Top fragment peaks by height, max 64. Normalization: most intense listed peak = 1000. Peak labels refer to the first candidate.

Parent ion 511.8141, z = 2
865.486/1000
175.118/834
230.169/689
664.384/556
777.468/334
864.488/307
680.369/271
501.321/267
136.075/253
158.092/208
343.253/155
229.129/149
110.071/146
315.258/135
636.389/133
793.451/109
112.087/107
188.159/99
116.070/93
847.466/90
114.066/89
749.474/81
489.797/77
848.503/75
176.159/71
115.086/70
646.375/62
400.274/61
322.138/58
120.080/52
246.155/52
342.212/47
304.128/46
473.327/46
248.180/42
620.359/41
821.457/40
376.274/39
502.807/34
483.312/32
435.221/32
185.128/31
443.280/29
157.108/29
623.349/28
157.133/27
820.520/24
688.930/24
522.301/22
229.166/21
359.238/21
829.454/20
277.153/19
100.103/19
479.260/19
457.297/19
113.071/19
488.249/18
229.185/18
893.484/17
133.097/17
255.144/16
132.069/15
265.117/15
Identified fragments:
175.118 y1 +R
246.155 y2 +A
359.238 y3 +L
522.301 y4 +Y
623.349 y5 +T
680.369 y6 +G
343.253 b1 +(+229.16)-I
400.274 b2 +G
501.321 b3 +T
664.384 b4 +Y
777.468 b5 +L
848.503 b6 +A
157.108 y1-H2O
158.092 y1-NH3
229.129 y2-NH3
342.212 y3-NH3
483.312 b3-H2O
646.375 b4-H2O
315.258 a1
473.327 a3
636.389 a4
749.474 a5
502.807 precursor-H2O²⁺
157.133 internal-LA-CO
185.128 internal-LA
265.117 internal-TY
277.153 internal-YL
304.128 internal-GTY-H2O
322.138 internal-GTY
435.221 internal-GTYL
112.087 R-NH3 immonium
136.075 Y immonium
230.169 intact tag
Possible peptides:
#1 (+229.16)-IGTYLAR - 0.99
Formula: C44[13C]4H80N11[15N]O12
Explained intensity: 65%
Bond coverage: 6 of 6
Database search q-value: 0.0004
From protein: Uncharacterized protein (NEMVEDRAFT_v1g241346, A7RXE2)
Taxon: Nematostella vectensis
Measured neutral mass: 1021.614 Da
Residues whose order the peaks leave open: none

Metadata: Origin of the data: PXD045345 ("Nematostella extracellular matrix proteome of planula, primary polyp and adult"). The origin of the sample is Nematostella vectensis. Conditions of this sample: material: decellularized mesoglea (extracellular matrix). Enzymatic digestion was performed using trypsin. The mass spectrometer used for acquisition was Q Exactive.